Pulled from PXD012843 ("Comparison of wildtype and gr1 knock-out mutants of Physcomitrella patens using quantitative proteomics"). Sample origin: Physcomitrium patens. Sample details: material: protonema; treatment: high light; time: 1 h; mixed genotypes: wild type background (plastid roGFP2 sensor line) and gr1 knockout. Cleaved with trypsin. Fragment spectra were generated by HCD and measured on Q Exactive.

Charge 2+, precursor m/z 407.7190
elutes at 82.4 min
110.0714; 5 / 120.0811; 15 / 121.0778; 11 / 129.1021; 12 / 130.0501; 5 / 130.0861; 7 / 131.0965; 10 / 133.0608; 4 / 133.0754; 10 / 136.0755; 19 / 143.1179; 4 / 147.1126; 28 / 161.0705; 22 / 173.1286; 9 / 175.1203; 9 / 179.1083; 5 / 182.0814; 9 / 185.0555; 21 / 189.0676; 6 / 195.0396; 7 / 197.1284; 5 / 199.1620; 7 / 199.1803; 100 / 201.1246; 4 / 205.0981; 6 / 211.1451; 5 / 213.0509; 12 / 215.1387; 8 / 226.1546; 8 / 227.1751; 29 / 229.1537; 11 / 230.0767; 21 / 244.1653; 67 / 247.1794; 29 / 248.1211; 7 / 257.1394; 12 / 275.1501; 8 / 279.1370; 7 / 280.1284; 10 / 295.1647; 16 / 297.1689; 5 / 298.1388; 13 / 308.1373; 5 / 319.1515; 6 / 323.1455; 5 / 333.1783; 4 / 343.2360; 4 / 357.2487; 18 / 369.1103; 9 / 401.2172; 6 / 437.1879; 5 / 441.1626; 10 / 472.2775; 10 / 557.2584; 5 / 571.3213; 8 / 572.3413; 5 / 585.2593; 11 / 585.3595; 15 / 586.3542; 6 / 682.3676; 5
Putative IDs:
* DNLDLPK (firm)
Mods: none; Monoisotopic mass: 813.4232 Da; Precursor error: +0.3 ppm; Explained intensity: 28%; Taxon: Physcomitrium patens; Neutral mass: 813.423 Da
Interpreted peaks: 129.10 y1-H2O | 130.09 y1-NH3 | 147.11 y1 | 213.05 b2-NH3 | 226.15 y2-H2O | 230.08 b2 | 244.17 y2 | 357.25 y3 | 441.16 b4-NH3 | 472.28 y4 | 585.36 y5